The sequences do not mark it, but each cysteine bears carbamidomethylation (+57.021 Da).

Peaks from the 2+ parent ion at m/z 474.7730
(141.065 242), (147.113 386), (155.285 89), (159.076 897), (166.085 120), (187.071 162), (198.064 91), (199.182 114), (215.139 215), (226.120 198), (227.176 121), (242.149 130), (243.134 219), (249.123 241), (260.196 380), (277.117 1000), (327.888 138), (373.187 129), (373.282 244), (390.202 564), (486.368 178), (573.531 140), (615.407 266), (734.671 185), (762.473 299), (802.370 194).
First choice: DAFELLLK
Certainty: 0.99
Chemical formula: C45H73N9O13; Monoisotopic mass: 947.5328 Da; Bond coverage: 6 of 7; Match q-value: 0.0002; Protein's organism: Madurella mycetomatis; Observed mass: 947.531 Da; Residues the ladder does not order: D1-A2
Labelled peaks:
147.113 → y1
260.196 → y2
373.282 → y3
486.368 → y4
615.407 → y5
762.473 → y6
187.071 → b2
159.076 → a2
199.182 → int(LL-CO)
215.139 → int(EL-CO)
227.176 → int(LL)
243.134 → int(EL)
249.123 → int(FE-CO)
277.117 → int(FE)
390.202 → int(FEL)

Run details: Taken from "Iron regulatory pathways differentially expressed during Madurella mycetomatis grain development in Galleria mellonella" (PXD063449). The biological source of the sample is Madurella mycetomatis. Mycelia grown 7 days in iron-deplete medium, ground in liquid nitrogen, SDS lysis, FASP tryptic digest; 250 ng peptides on Dionex RSLCnano with Q Exactive, 2 h 13 min gradient, Top15 DDA; Proteome Discoverer search. Recorded for this sample: strain: MM55; material: mycelia; treatment: iron limitation; time: 7 days; medium: iron-deplete yeast nitrogen base with glucose and glutamine, pH 6.5; extract: SDS lysate, FASP tryptic digest. The digestion used trypsin. Fragmentation by HCD; spectra measured on Q Exactive.